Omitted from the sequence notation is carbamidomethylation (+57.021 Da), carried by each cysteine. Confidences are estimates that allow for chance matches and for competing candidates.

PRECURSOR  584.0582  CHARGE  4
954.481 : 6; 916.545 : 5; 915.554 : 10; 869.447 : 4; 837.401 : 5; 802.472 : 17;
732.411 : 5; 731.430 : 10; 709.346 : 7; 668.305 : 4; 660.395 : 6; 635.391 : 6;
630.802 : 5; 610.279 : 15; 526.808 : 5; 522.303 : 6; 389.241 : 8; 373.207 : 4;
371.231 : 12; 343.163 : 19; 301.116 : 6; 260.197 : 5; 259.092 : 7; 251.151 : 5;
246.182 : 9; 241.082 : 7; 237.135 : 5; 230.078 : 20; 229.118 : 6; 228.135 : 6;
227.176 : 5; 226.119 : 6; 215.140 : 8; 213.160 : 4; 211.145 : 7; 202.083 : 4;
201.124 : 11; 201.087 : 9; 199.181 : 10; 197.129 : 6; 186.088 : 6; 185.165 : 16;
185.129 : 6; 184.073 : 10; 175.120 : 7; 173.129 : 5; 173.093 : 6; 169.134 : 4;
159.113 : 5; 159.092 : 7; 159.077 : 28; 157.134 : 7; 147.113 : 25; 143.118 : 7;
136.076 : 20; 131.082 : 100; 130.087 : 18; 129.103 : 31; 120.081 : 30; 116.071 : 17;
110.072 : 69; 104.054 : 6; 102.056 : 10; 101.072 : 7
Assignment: SANDLLNKDFYHLAAGTIE(me)VK
Posterior probability: 40%
Peak labels: y1 (147.113) | y2 (246.182) | y3 (389.241) | y6 (660.395) | y7 (731.430) | y8 (802.472) | y9 (915.554) | y10++ (526.808) | b2 (159.077) | y1-H2O (129.103) | y1-NH3 (130.087) | y3-H2O (371.231) | a2 (131.082) | int. LA-CO (157.134) | int. LA (185.129) | int. AN (186.088) | int. TI-H2O (197.129) | int. LL-CO (199.181) | int. DL-CO (201.124) | int. ND-CO (202.083) | int. TI (215.140) | int. LL (227.176) | int. LN (228.135) | int. DL (229.118) | int. ND (230.078) | int. HL (251.151) | int. AND (301.116) | int. NDL (343.163) | H immonium (110.072) | F immonium (120.081) | Y immonium (136.076)

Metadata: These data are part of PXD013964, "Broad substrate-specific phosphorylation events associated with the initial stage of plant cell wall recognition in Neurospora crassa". The biological source of the sample is Neurospora crassa. Recorded for this sample: strain: FGSC 2489; genotype: wild type; medium: Vogel's salts, pre-grown on 2% sucrose; treatment: D-galacturonic acid + L-rhamnose; dose: 1 mM each; time: 2 minute. Proteolytic enzyme: trypsin. Spectra from Q Exactive.